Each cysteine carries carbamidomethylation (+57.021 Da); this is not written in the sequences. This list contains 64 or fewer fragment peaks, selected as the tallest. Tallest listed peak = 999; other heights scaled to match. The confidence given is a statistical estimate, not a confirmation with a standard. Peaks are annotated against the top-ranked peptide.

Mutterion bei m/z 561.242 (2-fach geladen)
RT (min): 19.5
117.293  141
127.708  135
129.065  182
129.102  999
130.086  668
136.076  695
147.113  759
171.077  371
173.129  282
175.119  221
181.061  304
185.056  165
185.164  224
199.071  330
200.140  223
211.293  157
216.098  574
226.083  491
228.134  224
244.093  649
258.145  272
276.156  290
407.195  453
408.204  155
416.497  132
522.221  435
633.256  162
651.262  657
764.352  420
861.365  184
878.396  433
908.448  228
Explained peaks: 147.113 [y1 +K], 276.156 [y2 +E], 407.195 [y3 +M], 522.221 [y4 +D], 651.262 [y5 +E], 764.352 [y6 +I], 878.396 [y7 +N], 244.093 [b2 +NE], 129.102 [y1-H2O], 130.086 [y1-NH3], 258.145 [y2-H2O], 633.256 [y5-H2O], 861.365 [y7-NH3], 226.083 [b2-H2O], 216.098 [a2], 200.140 [int(NI-CO)], 228.134 [int(NI)]
Candidate: NENIEDMEK (confidence 0.99)
PTMs: none | Formula: C44H72N12O20S | Monoisotopic mass: 1120.4707 Da | Explained intensity: 68% | Bond coverage: 7 of 8 | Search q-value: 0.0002 | Neutral mass: 1120.469 Da | Residues the ladder does not order: N1-E2

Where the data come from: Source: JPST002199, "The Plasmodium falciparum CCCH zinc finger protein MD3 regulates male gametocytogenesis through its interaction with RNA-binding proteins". Sample conditions: organism: Plasmodium falciparum. The digest was prepared with trypsin. Fragmentation was carried out by HCD.